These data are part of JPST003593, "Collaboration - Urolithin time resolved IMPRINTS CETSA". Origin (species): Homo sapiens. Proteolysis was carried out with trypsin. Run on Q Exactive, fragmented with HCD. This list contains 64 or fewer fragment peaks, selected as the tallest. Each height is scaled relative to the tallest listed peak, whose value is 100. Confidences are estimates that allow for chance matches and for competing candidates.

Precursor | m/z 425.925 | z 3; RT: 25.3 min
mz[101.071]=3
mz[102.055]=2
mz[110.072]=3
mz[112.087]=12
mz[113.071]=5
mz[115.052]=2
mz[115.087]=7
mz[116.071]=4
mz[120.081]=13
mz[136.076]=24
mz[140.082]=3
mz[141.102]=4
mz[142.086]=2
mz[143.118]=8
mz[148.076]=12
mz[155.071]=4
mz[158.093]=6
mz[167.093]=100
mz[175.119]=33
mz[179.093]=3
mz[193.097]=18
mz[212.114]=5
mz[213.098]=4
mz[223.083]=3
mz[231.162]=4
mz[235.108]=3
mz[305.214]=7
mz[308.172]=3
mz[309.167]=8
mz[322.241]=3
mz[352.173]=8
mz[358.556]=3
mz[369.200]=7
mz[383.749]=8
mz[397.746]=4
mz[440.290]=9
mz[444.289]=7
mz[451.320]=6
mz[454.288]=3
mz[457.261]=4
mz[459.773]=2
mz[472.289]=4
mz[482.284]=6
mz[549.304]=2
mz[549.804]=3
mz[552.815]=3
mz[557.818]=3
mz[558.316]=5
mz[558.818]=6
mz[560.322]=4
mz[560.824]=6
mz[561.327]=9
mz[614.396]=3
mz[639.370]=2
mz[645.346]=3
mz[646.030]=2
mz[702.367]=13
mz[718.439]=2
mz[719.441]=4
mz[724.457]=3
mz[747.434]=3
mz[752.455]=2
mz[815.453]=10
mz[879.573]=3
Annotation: 175.119 y1 +R; 369.200 y2 +H[+57.0215]; 482.284 y3 +I; 645.346 y4 +Y; 702.367 y5 +G; 815.453 y6 +L; 231.162 b1^2 +[+304.2071]-R; 397.746 b4^2 +LGY; 454.288 b5^2 +I; 158.093 y1-NH3; 352.173 y2-NH3; 614.396 b3-NH3; 110.072 immonium H; 112.087 immonium R-NH3; 136.076 immonium Y; 305.214 intact tag
Top candidate: [+304.2071]-RLGYIH[+57.0215]R 0.90
Chemical formula: C51[13C]7H95N17[15N]2O13; Calculated mass: 1274.7532 Da; Bond coverage: 6 of 6; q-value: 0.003; Organism: Homo sapiens; Precursor neutral mass: 1274.753 Da